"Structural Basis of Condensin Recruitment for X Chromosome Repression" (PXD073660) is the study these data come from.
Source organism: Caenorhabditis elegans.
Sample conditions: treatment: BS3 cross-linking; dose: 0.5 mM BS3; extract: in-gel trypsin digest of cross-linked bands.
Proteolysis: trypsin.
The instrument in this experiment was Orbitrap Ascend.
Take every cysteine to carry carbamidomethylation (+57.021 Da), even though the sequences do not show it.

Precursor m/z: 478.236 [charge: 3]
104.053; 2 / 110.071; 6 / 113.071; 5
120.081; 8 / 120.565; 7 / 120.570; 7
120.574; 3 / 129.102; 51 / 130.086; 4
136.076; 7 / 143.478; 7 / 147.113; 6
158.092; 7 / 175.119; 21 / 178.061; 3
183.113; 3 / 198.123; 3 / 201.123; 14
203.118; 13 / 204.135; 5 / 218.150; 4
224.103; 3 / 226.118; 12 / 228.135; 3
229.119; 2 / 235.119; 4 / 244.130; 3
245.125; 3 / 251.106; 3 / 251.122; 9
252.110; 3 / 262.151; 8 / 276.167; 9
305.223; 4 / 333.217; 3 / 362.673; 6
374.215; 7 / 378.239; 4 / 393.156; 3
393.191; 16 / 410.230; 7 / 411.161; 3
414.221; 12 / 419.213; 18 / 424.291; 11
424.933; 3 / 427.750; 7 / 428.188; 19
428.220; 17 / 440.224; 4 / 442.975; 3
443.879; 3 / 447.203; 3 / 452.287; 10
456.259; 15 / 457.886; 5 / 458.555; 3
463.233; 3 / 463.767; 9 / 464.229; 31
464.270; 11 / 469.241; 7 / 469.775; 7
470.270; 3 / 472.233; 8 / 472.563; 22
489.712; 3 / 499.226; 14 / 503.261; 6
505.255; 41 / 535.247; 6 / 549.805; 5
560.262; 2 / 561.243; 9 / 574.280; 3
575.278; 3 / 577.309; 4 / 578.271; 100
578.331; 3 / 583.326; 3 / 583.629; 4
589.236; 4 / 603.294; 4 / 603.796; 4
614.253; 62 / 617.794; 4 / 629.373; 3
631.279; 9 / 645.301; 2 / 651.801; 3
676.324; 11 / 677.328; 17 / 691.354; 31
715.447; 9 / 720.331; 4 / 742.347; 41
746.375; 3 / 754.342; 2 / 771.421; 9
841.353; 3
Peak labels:
| m/z | ion |
|---|---|
| 104.053 | M immonium |
| 158.092 | y1-NH3 |
| 175.119 | y1 |
| 224.103 | y4-NH3^2 |
| 228.135 | internal-IN |
| 244.130 | internal-DK |
| 245.125 | y2-NH3 |
| 262.151 | y2 |
| 362.673 | b6-H2O^2 |
| 393.191 | y3 |
| 410.230 | y7^2 |
| 411.161 | b3-NH3 |
| 419.213 | b7-H2O^2 |
| 428.188 | b3 |
| 428.220 | b7^2 |
| 447.203 | y4-NH3 |
| 464.229 | y4 |
| 472.233 | prec-H2O^3 |
| 472.563 | prec-NH3^3 |
| 499.226 | b4 |
| 503.261 | y9^2 |
| 560.262 | y5-H2O |
| 561.243 | y5-NH3 |
| 578.271 | y5 |
| 614.253 | b5 |
| 617.794 | y11^2 |
| 691.354 | y6 |
| 742.347 | b6 |
Putative IDs:
  [Acetyl]-RNDADKINAMSR, 0.85
  another sequence or form, 0.15
PTMs: acetylation on the N-terminus
Molecular formula: C56H97N21O21S
Intensity explained: 49%
Backbone bonds with an ion: 10 of 11
Protein match: Condensin complex subunit capg-1 (capg-1, G5EFJ4)
Measured neutral mass: 1431.686 Da